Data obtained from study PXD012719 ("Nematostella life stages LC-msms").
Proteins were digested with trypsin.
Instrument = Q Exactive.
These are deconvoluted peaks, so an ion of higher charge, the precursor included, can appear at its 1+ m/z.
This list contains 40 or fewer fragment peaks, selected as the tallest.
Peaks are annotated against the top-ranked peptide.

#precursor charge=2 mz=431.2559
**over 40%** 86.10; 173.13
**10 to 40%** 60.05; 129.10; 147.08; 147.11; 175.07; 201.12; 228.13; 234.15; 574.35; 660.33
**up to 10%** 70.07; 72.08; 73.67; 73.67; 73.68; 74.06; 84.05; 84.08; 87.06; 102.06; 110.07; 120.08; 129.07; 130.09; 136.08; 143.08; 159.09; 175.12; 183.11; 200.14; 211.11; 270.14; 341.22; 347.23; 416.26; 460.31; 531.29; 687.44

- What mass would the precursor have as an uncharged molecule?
  860.497 Da [(m/z − 1.00728) × 2].

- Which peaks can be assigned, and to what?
  147.11,y1
234.15,y2
347.23,y3
460.31,y4
574.35,y5
687.44,y6
175.07,b2
129.10,y1-H2O
130.09,y1-NH3
270.14,b3-H2O
60.05,a1
147.08,a2
173.13,int. SL-CO
183.11,int. SL-H2O
200.14,int. LN-CO
201.12,int. SL
228.13,int. LN
341.22,int. LNI
84.08,imm. K-NH3
86.10,imm. L/I
87.06,imm. N

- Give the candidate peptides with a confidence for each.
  {"SSLNIISK": "confident, 99%"}

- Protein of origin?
  C-factor (NEMVEDRAFT_v1g185292, A7S3T3), residues 181 to 188 (other genes whose proteins hold it: 1).

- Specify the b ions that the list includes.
  b2.